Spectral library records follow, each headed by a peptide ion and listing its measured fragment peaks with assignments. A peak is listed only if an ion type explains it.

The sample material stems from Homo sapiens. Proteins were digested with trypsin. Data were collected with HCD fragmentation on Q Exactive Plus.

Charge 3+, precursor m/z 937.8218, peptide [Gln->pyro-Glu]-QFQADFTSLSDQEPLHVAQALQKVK
[120.0812,0.28] "imm(F)"
[129.1026,0.21] "y1-H2O"
[130.0865,0.04] "y1-NH3"
[147.1130,0.07] "y1"
[183.1132,0.03] "int SL-H2O"
[200.1031,0.04] "int QA"
[201.1237,0.04] "int SL"
[231.1135,0.17] "a2"
[242.1503,0.04] "int LQ"
[246.1816,0.05] "y2"
[249.1236,0.03] "int FT"
[257.1601,0.03] "int QK"
[258.1068,0.04] "int QE"
[259.1085,0.19] "b2"
[276.1348,0.09] "int FQ"
[315.1304,0.14] "int QAD"
[359.1711,0.06] "a3"
[364.1511,0.03] "int DFT"
[374.2773,0.07] "y3"
[387.1669,1.00] "b3"
[458.2040,0.23] "b4"
[561.3493,0.03] "y10++"
[573.2310,0.35] "b5"
[666.4136,0.10] "y12++"
[686.4583,0.03] "y6"
[720.2999,0.06] "b6"
[786.4546,0.06] "y14-NH3++"
[794.9642,0.06] "y14++"
[821.3444,0.04] "b7"
[852.4793,0.06] "y15++"
[885.5552,0.10] "y8"
[895.9937,0.16] "y16++"
[952.5375,0.09] "y17++"
[984.6236,0.06] "y9"
[996.0512,0.16] "y18++"
[1046.5773,0.18] "y19++"
[1120.1077,0.09] "y20++"
[1121.6805,0.05] "y10"
[1177.6218,0.08] "y21++"
[1213.1425,0.05] "y22++"
[1331.8246,0.13] "y12"
Conf.: 0.90